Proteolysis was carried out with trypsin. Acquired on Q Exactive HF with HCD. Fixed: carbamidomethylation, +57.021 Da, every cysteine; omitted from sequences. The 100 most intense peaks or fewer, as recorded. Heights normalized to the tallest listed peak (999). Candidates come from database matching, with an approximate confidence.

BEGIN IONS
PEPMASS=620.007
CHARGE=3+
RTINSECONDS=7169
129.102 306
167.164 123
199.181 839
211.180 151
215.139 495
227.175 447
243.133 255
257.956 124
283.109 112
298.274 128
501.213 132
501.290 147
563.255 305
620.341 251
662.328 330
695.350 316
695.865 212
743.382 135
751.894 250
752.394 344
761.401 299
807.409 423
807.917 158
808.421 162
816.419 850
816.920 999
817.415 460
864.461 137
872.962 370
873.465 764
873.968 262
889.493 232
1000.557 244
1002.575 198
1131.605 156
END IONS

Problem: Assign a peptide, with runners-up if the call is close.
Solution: ILELEEELKVVGNNMK, confident

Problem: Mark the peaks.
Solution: 129.102 -> y1-H2O, 199.181 -> a2, 215.139 -> int(LE-CO), 227.175 -> b2, 243.133 -> int(LE), 563.255 -> y5, 662.328 -> y6, 695.350 -> y12²⁺, 743.382 -> y13-NH3²⁺, 751.894 -> y13²⁺, 752.394 -> y13²⁺ iso1, 761.401 -> y7, 807.409 -> y14-H2O²⁺, 807.917 -> y14-H2O²⁺ iso1, 808.421 -> y14-H2O²⁺ iso2, 816.419 -> y14²⁺, 816.920 -> y14²⁺ iso1, 817.415 -> y14²⁺ iso2, 864.461 -> y15-NH3²⁺, 872.962 -> y15²⁺, 873.465 -> y15²⁺ iso1, 873.968 -> y15²⁺ iso2, 889.493 -> y8, 1002.575 -> y9, 1131.605 -> y10

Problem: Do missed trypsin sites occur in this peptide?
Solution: 1; cleavage was missed after K9.

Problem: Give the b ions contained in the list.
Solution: b2.